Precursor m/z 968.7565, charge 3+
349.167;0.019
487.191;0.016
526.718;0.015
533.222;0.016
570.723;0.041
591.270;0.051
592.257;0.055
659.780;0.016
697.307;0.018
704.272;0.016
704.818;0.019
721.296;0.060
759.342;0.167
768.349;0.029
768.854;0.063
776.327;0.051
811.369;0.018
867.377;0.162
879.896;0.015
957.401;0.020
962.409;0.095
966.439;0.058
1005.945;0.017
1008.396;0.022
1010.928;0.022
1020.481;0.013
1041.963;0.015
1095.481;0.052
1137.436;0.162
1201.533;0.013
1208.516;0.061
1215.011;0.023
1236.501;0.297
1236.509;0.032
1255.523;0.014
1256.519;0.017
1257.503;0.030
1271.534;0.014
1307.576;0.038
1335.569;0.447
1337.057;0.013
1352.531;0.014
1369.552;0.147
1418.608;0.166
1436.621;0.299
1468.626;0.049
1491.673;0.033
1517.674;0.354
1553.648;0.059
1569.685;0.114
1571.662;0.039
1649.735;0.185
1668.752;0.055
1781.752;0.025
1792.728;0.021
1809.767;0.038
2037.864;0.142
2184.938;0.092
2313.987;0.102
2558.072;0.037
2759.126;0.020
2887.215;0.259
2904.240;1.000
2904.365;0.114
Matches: {"GSHSHGMEGQEVVTVNC(+57.02)EVFENENSK": 0.90}
Mods: carbamidomethylation on C17 | Formula: C118H182N36O46S2 | Share of listed intensity explained: 73% | Backbone bonds with an ion: 12 of 25 | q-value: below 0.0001
Annotated peaks: 591.27 is y5 | 659.78 is b13-NH3++ | 759.34 is b15-H2O++ | 768.35 is b15++ | 776.33 is y13-H2O++ | 867.38 is y7 | 966.44 is y8 | 1008.40 is b10 | 1010.93 is b19-NH3++ | 1095.48 is y9 | 1137.44 is b11 | 1208.52 is a12 | 1236.51 is b12 | 1255.52 is y10 | 1256.52 is y10 isotope | 1307.58 is a13 | 1335.57 is b13 | 1352.53 is y11-NH3 | 1369.55 is y11 | 1418.61 is b14-H2O | 1436.62 is b14 | 1468.63 is y12 | 1517.67 is b15-H2O | 1569.69 is y13 | 1649.74 is b16 | 1668.75 is y14 | 1792.73 is b17-NH3 | 1809.77 is b17 | 2037.86 is b19 | 2184.94 is b20 | 2313.99 is b21 | 2904.24 is p

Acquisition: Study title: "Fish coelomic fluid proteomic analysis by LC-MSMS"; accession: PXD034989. The enzyme used for digestion was trypsin. Acquisition was done on timsTOF Pro.